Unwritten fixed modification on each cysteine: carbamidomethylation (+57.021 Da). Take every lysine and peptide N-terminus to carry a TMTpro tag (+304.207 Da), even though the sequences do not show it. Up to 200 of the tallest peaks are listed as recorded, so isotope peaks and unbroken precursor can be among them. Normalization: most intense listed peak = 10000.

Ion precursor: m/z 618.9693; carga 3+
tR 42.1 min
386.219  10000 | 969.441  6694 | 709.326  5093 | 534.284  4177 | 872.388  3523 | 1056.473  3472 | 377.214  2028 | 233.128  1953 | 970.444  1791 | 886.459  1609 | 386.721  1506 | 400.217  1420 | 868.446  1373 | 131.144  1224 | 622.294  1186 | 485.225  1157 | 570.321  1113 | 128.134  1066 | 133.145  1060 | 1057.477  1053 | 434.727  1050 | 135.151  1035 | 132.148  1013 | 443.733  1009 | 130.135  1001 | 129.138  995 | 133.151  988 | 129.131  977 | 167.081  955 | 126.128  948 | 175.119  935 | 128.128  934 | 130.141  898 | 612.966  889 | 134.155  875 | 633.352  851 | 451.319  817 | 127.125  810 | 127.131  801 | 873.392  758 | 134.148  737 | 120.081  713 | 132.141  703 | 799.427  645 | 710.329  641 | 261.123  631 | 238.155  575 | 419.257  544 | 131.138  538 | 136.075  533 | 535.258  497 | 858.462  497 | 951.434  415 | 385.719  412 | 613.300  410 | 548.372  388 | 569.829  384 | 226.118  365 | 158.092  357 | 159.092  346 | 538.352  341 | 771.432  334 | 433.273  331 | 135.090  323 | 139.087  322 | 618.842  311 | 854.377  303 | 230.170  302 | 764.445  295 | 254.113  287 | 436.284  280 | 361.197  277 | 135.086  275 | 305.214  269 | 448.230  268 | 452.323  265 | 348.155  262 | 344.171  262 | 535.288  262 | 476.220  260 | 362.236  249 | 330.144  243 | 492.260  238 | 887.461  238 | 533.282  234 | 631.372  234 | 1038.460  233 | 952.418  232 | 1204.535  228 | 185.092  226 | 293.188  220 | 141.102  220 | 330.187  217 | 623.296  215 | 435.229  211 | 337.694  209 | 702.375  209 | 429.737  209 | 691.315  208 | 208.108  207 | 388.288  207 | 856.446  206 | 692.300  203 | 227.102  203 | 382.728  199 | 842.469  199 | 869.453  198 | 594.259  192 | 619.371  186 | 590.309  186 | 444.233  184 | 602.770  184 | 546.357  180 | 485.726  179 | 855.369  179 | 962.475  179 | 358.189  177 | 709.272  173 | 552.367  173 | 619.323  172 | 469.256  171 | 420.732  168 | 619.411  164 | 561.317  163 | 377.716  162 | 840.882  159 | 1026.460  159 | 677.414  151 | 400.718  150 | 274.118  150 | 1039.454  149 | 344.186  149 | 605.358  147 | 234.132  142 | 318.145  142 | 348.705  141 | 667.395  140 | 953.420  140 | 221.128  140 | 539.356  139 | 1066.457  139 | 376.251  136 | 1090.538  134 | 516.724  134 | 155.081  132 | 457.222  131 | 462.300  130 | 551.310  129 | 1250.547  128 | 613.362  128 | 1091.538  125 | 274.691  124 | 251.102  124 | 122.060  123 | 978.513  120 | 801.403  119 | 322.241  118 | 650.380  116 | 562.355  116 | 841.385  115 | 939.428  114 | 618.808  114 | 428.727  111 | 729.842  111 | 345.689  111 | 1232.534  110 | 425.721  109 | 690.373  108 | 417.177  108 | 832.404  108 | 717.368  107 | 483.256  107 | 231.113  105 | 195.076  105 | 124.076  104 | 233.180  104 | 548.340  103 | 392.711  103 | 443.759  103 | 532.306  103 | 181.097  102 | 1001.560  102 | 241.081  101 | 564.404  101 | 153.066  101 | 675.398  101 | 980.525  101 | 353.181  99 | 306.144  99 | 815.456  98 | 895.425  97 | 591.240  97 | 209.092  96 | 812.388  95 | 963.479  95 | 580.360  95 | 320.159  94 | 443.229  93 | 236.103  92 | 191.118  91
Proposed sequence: GGDVS[Dehydrated]PSPYSSSSWR
P(correct): 0.85
PTMs: dehydration on S5
Elemental formula: C75[13C]7H120N20[15N]2O27
Monoisotopic mass: 1853.8869 Da
Precursor error: -0.4 ppm
Bonds covered: 14 of 14
Stretches of unproven order: none
Matched peaks: 969.441 = y8, 709.326 = y6, 534.284 = b3, 872.388 = y7, 1056.473 = y9, 233.128 = int. PY-28, 970.444 = y8 M+1, 886.459 = b7, 868.446 = b7-18, 131.144 = reporter, 622.294 = y5, 485.225 = y8^2+, 128.134 = reporter, 133.145 = reporter, 1057.477 = y9 M+1, 135.151 = reporter, 132.148 = reporter, 130.135 = reporter, 129.138 = reporter, 133.151 = reporter, 129.131 = reporter, 167.081 = int. S[Dehydrated]P, 126.128 = reporter, 175.119 = y1, 128.128 = reporter, 130.141 = reporter, 612.966 = prec-18^3+, 134.155 = reporter, 633.352 = b4, 127.125 = reporter, 127.131 = reporter, 873.392 = y7 M+1, 134.148 = reporter, 132.141 = reporter, 799.427 = b6, 710.329 = y6 M+1, 261.123 = int. PY, 419.257 = b2, 131.138 = reporter, 136.075 = Y immonium, 535.258 = y4, 858.462 = a7, 951.434 = y8-18, 613.300 = prec-18^3+ M+1, 158.092 = y1-17, 159.092 = W immonium, 771.432 = a6, 139.087 = int. S[Dehydrated]P-28, 854.377 = y7-18, 254.113 = int. S[Dehydrated]PS, 361.197 = y2, 305.214 = tag ion, 448.230 = y3, 348.155 = int. SPY, 344.171 = y2-17, 535.288 = b3 M+1, 476.220 = y8-18^2+, 362.236 = b1, 330.144 = int. SPY-18, 887.461 = b7 M+1, 1038.460 = y9-18, 952.418 = y8-17, 1204.535 = y11-18, 185.092 = int. PS, 623.296 = y5 M+1, 702.375 = b5, 691.315 = y6-18, 692.300 = y6-17, 869.453 = b7-18 M+1, 602.770 = y11-18^2+, 485.726 = y8^2+ M+1, 855.369 = y7-17, 274.118 = int. SW, 605.358 = a4, 234.132 = int. PY-28 M+1, 953.420 = y8-17 M+1, 251.102 = int. YS, 353.181 = int. VS[Dehydrated]PS, 236.103 = int. S[Dehydrated]PS-18

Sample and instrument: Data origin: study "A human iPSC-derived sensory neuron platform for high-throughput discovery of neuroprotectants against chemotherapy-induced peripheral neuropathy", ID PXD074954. This one is from Homo sapiens. Digestion enzyme: trypsin. Precursors were fragmented using HCD; instrument: Orbitrap Ascend.